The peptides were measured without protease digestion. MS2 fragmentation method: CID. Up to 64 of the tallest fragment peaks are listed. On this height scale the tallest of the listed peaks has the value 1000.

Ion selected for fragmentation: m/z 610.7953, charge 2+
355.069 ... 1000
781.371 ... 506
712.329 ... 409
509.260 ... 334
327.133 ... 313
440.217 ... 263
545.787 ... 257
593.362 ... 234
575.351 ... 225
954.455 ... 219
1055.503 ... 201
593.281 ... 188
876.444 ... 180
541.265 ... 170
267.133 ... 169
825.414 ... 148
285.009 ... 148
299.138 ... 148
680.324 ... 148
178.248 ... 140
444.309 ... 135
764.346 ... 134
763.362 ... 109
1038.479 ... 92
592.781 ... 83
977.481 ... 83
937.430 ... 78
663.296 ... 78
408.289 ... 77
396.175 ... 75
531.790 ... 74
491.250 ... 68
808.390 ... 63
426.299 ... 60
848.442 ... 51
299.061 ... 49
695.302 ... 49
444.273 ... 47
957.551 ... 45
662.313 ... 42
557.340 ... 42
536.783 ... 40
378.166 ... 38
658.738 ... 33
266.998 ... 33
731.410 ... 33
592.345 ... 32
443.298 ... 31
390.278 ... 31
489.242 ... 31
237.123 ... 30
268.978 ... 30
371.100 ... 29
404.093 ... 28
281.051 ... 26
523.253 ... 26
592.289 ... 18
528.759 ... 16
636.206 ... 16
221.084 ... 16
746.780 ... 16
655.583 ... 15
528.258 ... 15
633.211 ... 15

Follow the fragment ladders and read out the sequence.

The precursor's neutral mass is 1219.576 Da, given m/z 610.7953 and charge 2+.

Here is the y series, read from the C-terminus and starting from water plus a proton (19.018):
y2 267.133: +248.115 = a gap that could be F + T
y3 396.175: +129.042 = E
y4 509.260: +113.085 = L/I
y6 680.324: +171.064 = a gap that could be G + N
y7 781.371: +101.047 = T
MH+ - last y ion: 439.21 = a gap that this step does not resolve

Start at 1.007 (a proton) and follow the b series from the N-terminus:
b2 327.133: +326.126 = tentatively Y + Y
b3 440.217: +113.084 = L/I
b4 541.265: +101.048 = T
b6 712.329: +171.064 = a gap that could be G + N
b7 825.414: +113.085 = L/I
b8 954.455: +129.041 = E
b9 1055.503: +101.048 = T
Between the last b ion and the whole peptide (MH+ - H2O): 147.07 = F

That gives [gap 326.126]LT[gap 171.064]LETF; these steps do not settle the rest. L stands for leucine or isoleucine, which have the same mass.

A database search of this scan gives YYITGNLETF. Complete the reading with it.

YY weighs 326.127, for the gap of 326.126.
GN weighs 171.064, for the gap of 171.064.
Peptide mass: 1219.576 Da (calculated).

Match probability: 0.99
Peak assignments: 267.133: y2, 299.138: a2, 327.133: b2, 378.166: y3-H2O, 396.175: y3, 440.217: b3, 491.250: y4-H2O, 509.260: y4, 523.253: b4-H2O, 541.265: b4, 662.313: y6-H2O, 663.296: y6-NH3, 680.324: y6, 695.302: b6-NH3, 712.329: b6, 763.362: y7-H2O, 764.346: y7-NH3, 781.371: y7, 808.390: b7-NH3, 825.414: b7, 876.444: y8-H2O, 937.430: b8-NH3, 954.455: b8, 1038.479: b9-NH3, 1055.503: b9